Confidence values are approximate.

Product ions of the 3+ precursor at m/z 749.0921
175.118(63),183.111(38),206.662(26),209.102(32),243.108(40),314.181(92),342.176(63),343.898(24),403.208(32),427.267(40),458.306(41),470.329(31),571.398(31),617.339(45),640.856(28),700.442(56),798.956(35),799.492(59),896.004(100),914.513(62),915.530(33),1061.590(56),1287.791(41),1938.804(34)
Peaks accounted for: 175.118 (y1) | 209.102 (HA internal) | 243.108 (b4) | 314.181 (a5) | 342.176 (b5) | 403.208 (PPHA internal) | 458.306 (y4) | 571.398 (y5) | 617.339 (PPHATL internal) | 700.442 (y6) | 798.956 (y14(2+)) | 799.492 (y7) | 896.004 (y16(2+)) | 914.513 (y8) | 1061.590 (y9) | 1287.791 (y11)
Match: GAGGVIPPHATLIFDVELLGLR (99%)
Mods: none
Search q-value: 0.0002
Protein match: Peptidyl-prolyl cis-trans isomerase (fbp, A0A0K2G7T4)
Residues: 125-146
Organism: Nitrospira moscoviensis
Measured neutral mass: 2244.254 Da

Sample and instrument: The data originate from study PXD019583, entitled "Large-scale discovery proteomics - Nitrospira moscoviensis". organism=Nitrospira moscoviensis. Recorded for this sample: run type: fraction series; strain: M-1; genome: NZ_CP011801.1; material: cells; medium: NOB mineral salts medium with nitrite; setting: membrane bioreactor, steady state; extract: soluble protein fraction, high pH reversed-phase fractionated; fraction: high pH fraction 2. Protease: trypsin. Run on Q Exactive.